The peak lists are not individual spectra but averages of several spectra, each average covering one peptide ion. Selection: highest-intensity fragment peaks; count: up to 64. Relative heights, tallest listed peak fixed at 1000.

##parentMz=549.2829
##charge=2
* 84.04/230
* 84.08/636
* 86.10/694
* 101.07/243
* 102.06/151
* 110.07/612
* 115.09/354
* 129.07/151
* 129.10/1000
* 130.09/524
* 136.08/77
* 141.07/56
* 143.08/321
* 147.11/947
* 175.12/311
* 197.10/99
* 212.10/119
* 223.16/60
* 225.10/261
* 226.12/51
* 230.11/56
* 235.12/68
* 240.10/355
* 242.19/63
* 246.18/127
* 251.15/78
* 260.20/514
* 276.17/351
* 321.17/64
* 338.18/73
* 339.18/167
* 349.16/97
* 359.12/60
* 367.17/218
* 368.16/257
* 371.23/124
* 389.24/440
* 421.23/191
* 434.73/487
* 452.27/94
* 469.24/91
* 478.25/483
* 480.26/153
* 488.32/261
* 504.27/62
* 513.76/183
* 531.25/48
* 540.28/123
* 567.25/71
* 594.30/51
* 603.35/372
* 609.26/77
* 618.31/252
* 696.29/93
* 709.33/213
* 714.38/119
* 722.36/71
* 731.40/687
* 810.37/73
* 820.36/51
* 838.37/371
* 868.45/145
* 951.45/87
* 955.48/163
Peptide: AASHLNDELK, 0.99
Calculated mass: 1096.5513 Da; Explained intensity: 73%; Protein: ECA polysaccharide chain length modulation protein (wzzE, P0AG00)
Fragment annotation:
147.11,y1
260.20,y2
504.27,y4
618.31,y5
731.40,y6
868.45,y7
434.73,y7^2
955.48,y8
478.25,y8^2
513.76,y9^2
143.08,b2
230.11,b3
367.17,b4
594.30,b6
709.33,b7
838.37,b8
951.45,b9
129.10,y1-H2O
130.09,y1-NH3
242.19,y2-H2O
371.23,y3-H2O
469.24,y8-H2O^2
212.10,b3-H2O
349.16,b4-H2O
820.36,b8-H2O
115.09,a2
339.18,a4
810.37,a8
540.28,parent-H2O^2
197.10,internal SH-CO
223.16,internal HL-CO
225.10,internal SH
251.15,internal HL
338.18,internal SHL
359.12,internal NDE
84.04,immonium E-H2O
84.08,immonium K-NH3
86.10,immonium L/I
102.06,immonium E
110.07,immonium H

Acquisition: Sampled organism(s): Escherichia coli. MS2 fragmentation method: HCD.